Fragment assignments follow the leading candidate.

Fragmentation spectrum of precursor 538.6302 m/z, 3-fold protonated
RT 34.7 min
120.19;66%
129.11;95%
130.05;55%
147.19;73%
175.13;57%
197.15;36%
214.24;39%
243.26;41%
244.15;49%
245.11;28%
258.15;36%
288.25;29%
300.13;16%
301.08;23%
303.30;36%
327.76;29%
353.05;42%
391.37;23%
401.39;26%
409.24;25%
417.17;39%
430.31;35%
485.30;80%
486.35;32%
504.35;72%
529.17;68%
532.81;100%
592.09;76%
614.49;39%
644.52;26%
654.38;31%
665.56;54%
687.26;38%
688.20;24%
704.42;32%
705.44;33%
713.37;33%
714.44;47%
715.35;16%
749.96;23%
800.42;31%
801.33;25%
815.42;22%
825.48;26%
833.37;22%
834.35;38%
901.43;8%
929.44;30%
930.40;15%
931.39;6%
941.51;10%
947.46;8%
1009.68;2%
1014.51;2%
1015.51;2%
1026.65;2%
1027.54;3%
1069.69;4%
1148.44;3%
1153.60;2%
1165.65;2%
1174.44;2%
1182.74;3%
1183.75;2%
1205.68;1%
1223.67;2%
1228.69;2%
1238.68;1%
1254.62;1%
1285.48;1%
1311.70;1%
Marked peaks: 175.13: y_1, 303.30: y_2, 644.52: y_5, 391.37: y_6²⁺, 665.56: y_11²⁺, 833.37: b_8, 417.17: b_8²⁺, 1311.70: b_12, 815.42: b_8-H2O, 592.09: y_10²⁺ or b_11²⁺, 532.81: parent-H2O³⁺, 120.19: immonium F
Leading candidate: QGVFSSLNHIVEKR
Match probability: 0.99
Also possible: none
Modified residues: none | Chemical formula: C71H116N22O21 | Theoretical neutral mass: 1612.8685 Da | Precursor mass error: +0.1 ppm

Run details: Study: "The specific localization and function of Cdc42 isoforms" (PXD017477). The sample originates from Homo sapiens. Peptides were generated by digestion with trypsin. These are HCD spectra acquired on Orbitrap Fusion. Expect fragment mass errors of up to 0.5 m/z.